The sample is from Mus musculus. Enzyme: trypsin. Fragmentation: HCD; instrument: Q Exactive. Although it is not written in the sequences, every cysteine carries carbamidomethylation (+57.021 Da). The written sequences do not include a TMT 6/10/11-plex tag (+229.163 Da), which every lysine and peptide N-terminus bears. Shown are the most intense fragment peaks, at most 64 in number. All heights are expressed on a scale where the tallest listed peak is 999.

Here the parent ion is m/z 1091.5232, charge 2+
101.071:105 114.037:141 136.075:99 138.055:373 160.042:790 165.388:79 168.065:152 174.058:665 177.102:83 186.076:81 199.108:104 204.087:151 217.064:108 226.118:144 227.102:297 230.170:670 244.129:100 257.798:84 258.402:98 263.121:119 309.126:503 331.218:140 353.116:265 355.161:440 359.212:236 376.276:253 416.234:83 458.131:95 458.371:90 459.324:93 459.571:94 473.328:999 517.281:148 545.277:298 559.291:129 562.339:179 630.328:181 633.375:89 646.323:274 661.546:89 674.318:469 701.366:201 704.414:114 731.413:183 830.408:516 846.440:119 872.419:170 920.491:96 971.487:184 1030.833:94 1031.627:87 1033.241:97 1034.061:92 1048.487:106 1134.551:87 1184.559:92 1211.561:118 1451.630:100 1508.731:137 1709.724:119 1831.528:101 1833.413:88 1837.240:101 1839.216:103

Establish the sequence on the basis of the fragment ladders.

At charge 2+, a precursor m/z of 1091.5232 gives a neutral mass of 2181.032 Da.

Reading from the C-terminal end, the y series starts at water plus a proton (19.018):
y1 376.276: +357.258 = K(+229.16)
y2 473.328: +97.052 = P
y4 731.413: +258.085 = tentatively E + E
y5 846.440: +115.027 = D
y? 1211.561: +365.121 = a gap that this step does not resolve
y? 1508.731: +297.170 = a gap that this step does not resolve
The last y ion falls 673.31 short of MH+, which corresponds to a gap that this step does not resolve

The b ions, taken from the N-terminus, build up from a proton (1.007):
b1 359.212: +358.205 = E with the terminal +229.16
b2 416.234: +57.022 = G
b3 545.277: +129.043 = E
b4 674.318: +129.041 = E
b6 872.419: +198.101 = a gap that fits P + T (order open)
b7 971.487: +99.068 = V
b8 1134.551: +163.064 = Y
b? 1451.630: +317.079 = a gap that this step does not resolve
b? 1709.724: +258.094 = tentatively E + E
MH+ less water exceeds the last b ion by 454.30, corresponding to a gap that fits K(+229.16) + P (order open)

Across the two ladders, b 1134.551 to the complement of y 846.440: 202.06 = a gap that fits D + S (order open)

These steps get as far as EGEE<198.101>VY<202.06>D<258.094>PK, leaving the gaps open.

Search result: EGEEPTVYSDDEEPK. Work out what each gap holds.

198.101 Da is PT, whose residues add up to 198.100.
202.06 Da is SD, whose residues add up to 202.059.
258.094 Da is EE, whose residues add up to 258.085.
Whole peptide: calculated 2181.037 Da, measured 2181.032.

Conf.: 99%
Identified fragments:
mz,ion
136.075,immonium Y
230.170,cleaved tag
331.218,a1+
359.212,b1+
376.276,y1+
416.234,b2+
473.328,y2+
517.281,a3+
545.277,b3+
646.323,a4+
674.318,b4+
731.413,y4+
846.440,y5+
872.419,b6+
971.487,b7+
1134.551,b8+
1211.561,y8+
1451.630,b11+
1508.731,y11+
1709.724,b13+